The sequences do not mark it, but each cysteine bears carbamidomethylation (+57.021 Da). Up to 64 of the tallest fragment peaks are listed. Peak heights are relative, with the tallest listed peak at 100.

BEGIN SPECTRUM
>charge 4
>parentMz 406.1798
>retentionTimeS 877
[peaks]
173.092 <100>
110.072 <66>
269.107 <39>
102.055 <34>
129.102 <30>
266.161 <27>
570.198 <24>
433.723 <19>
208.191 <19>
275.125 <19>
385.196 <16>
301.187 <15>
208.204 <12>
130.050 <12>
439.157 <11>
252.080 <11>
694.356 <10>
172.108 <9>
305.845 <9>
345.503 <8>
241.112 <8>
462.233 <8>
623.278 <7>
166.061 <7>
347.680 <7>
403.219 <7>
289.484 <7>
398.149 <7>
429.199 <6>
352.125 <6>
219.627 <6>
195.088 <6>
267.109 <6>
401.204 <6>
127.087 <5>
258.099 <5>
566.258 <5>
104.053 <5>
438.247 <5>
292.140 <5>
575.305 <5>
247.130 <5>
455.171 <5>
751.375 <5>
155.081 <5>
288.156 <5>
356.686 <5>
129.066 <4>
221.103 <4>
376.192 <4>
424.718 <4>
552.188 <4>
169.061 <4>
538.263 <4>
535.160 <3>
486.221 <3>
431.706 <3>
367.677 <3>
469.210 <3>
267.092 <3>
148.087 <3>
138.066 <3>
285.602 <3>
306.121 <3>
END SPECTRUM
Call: MHEGDEGPGHHHKPG
Est. probability: 0.99
Next best: -
Modifications: none | Elemental formula: C67H96N24O22S | Monoisotopic mass: 1620.6852 Da | Backbone bonds with an ion: 12 of 14 | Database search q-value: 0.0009 | Organism: Homo sapiens | Neutral mass: 1620.690 Da | Stretches of unproven order: M1-H2, P14-G15
Fragment assignments: 173.092 y2 +PG, 301.187 y3 +K, 438.247 y4 +H, 219.627 y4 2+, 575.305 y5 +H, 288.156 y5 2+, 356.686 y6 2+ +H, 385.196 y7 2+ +G, 433.723 y8 2+ +P, 289.484 y8 3+, 462.233 y9 2+ +G, 269.107 b2 +MH, 398.149 b3 +E, 455.171 b4 +G, 570.198 b5 +D, 285.602 b5 2+, 155.081 y2-H2O, 552.188 b5-H2O, 241.112 a2, 195.088 int(GH), 247.130 int(HH-CO), 266.161 int(HK), 267.109 int(HE), 275.125 int(HH), 292.140 int(PGH), 403.219 int(HHK), 429.199 int(PGHH), 439.157 int(HEGD), 566.258 int(PGHHH), 694.356 int(PGHHHK), 102.055 immonium E, 104.053 immonium M, 110.072 immonium H

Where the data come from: In terms of species, the sample is from Homo sapiens. Peptides were generated by digestion with trypsin. Spectra were recorded on Orbitrap Eclipse using HCD fragmentation.